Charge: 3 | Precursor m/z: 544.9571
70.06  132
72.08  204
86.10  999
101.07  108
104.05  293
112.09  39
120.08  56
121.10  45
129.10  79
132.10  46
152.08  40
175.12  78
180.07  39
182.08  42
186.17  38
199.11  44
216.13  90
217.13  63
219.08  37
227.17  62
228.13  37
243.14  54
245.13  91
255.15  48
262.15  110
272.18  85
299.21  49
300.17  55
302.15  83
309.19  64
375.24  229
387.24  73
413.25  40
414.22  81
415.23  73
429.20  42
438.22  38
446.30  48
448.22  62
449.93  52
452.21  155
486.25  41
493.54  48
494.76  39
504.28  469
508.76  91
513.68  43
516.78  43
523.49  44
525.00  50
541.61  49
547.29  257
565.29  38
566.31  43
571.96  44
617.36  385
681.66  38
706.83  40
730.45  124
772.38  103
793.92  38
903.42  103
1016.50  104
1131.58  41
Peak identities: 86.10 Imm-L/I, 101.07 Imm-Q, 104.05 Imm-M, 112.09 Imm-R-NH3, 175.12 y1, 199.11 b2-NH3, 216.13 b2, 227.17 int LL, 243.14 int EL, 245.13 int ML, 262.15 y2, 309.19 y5++, 375.24 y3, 429.20 int ELAD, 452.21 b8++, 504.28 y4, 508.76 b9++, 617.36 y5, 730.45 y6, 772.38 b7, 903.42 b8, 1016.50 b9
Best candidate: SKQELADMLLELSR (high)
PTMs: none
Mass error: -3.5 ppm
Backbone bonds with an ion: 8 of 13
Order taken from the database: S1-K2, Q3-D7

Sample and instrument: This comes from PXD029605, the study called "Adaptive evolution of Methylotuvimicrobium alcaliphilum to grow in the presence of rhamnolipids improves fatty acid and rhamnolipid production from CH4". Biological source: Methylotuvimicrobium alcaliphilum 20Z. The study asks how a Methylotuvimicrobium alcaliphilum strain adapted by laboratory evolution to tolerate rhamnolipids differs from its parent when grown on methane without rhamnolipids. The wild-type and adapted (DASS) strains were grown in triplicate in Pi medium under methane–air, and cells were harvested at 24 and 48 h for whole-proteome analysis. Proteomic results were combined with metabolite and fatty acid measurements. Sample details: material: cells; medium: Pi medium with methane. For digestion, trypsin was used. Tandem mass spectra were obtained on 6550 iFunnel Q-TOF LC/MS.